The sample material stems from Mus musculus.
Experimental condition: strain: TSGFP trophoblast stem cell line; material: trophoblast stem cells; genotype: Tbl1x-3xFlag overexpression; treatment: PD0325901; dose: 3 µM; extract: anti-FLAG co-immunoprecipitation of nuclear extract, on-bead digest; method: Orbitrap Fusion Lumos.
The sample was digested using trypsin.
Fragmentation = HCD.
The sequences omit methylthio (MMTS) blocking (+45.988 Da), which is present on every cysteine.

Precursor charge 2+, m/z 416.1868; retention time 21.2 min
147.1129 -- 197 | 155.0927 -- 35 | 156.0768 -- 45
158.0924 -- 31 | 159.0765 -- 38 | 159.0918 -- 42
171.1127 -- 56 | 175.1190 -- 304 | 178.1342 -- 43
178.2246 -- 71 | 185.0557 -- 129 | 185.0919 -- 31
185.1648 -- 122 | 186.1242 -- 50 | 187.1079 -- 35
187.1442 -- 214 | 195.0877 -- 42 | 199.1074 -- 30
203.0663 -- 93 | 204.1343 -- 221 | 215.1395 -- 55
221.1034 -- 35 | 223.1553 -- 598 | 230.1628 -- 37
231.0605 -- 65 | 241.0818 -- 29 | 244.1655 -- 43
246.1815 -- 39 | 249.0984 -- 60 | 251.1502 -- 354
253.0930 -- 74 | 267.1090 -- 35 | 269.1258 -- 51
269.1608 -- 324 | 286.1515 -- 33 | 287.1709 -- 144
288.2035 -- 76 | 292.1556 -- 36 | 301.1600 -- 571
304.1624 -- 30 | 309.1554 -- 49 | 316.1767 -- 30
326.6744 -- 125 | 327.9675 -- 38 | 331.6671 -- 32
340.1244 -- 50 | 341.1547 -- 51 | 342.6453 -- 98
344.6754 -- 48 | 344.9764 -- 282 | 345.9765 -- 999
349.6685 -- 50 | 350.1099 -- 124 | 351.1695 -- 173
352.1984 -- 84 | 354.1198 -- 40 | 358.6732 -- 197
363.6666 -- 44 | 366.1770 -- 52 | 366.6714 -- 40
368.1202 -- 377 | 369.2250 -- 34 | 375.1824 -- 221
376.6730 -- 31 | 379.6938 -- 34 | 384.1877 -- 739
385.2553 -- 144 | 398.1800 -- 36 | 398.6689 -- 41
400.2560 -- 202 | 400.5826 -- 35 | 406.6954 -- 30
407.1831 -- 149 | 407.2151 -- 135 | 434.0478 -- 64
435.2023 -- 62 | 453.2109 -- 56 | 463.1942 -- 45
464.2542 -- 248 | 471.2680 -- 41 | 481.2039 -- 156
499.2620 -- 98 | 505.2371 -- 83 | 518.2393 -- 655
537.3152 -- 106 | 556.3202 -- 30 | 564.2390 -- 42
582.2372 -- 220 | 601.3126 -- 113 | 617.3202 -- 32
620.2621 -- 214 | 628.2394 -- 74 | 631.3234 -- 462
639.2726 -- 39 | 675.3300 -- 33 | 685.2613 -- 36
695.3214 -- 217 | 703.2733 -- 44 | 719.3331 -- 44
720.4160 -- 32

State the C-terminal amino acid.
K = lysine.

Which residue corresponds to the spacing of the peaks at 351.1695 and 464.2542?
Difference 113.0847, in line with leucine or isoleucine (L/I) (residue mass 113.0841).

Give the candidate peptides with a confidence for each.
  DDHLM[Oxidation]GK | secure, 99%

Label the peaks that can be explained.
384.1877 [p-64^2], 301.1600 [y5^2], 368.1202 [b3], 269.1608 [y5-64^2], 464.2542 [y4], 204.1343 [y2], 400.2560 [y4-64], 358.6732 [y6^2], 147.1129 [y1], 351.1695 [y3], 481.2039 [b4], 407.1831 [p-18^2], 287.1709 [y3-64], 326.6744 [y6-64^2], 350.1099 [b3-18], 601.3126 [y5], 537.3152 [y5-64], 203.0663 [a2], 628.2394 [b5], 231.0605 [b2], 453.2109 [a4], 366.1770 [int. DHL], 349.6685 [y6-18^2], 340.1244 [a3], 186.1242 [y2-18], 463.1942 [b4-18], 564.2390 [b5-64], 685.2613 [b6], 187.1079 [y2-17]

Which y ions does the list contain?
y1, y2, y3, y4, y5 and y6.

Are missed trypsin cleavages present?
None.

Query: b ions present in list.
b2, b3, b4, b5 and b6.

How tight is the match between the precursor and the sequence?
Theory gives m/z 416.1869; the error is then -0.2 ppm.